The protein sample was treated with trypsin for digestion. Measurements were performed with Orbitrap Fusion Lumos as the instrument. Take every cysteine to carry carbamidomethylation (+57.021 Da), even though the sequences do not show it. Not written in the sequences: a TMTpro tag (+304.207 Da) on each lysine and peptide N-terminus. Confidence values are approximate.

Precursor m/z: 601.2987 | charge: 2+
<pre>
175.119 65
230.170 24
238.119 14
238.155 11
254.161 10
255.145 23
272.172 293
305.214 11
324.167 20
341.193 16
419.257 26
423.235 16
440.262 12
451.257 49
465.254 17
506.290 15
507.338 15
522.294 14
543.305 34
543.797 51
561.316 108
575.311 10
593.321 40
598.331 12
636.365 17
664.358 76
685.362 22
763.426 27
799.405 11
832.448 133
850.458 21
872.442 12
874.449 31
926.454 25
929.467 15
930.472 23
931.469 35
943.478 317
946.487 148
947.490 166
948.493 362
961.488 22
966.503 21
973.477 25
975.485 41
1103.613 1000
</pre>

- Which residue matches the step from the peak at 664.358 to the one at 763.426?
  The gap amounts to 99.068; the matching residue is valine (V) at residue mass 99.068.

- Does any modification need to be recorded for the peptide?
  Yes. Modification(s): phosphorylation on S6.

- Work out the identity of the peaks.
  * 175.119 = y1
* 254.161 = y2-H2O
* 255.145 = y2-NH3
* 272.172 = y2
* 305.214 = cleaved tag
* 341.193 = y3-H3PO4
* 419.257 = b1
* 440.262 = y4-H3PO4
* 506.290 = b2
* 575.311 = b3-H2O
* 593.321 = b3
* 598.331 = y6-H3PO4
* 636.365 = a4
* 664.358 = b4
* 685.362 = y7-H3PO4
* 763.426 = b5
* 832.448 = b6-H3PO4

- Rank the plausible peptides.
  NSSAVS[Phospho]PR
ID confidence: 99%
Also possible: none in contention

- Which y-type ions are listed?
  y1 and y2.

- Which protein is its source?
  BUD13 homolog (Bud13, Q8R149), residues 246 to 253.

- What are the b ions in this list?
  b1, b2, b3, b4 and b5.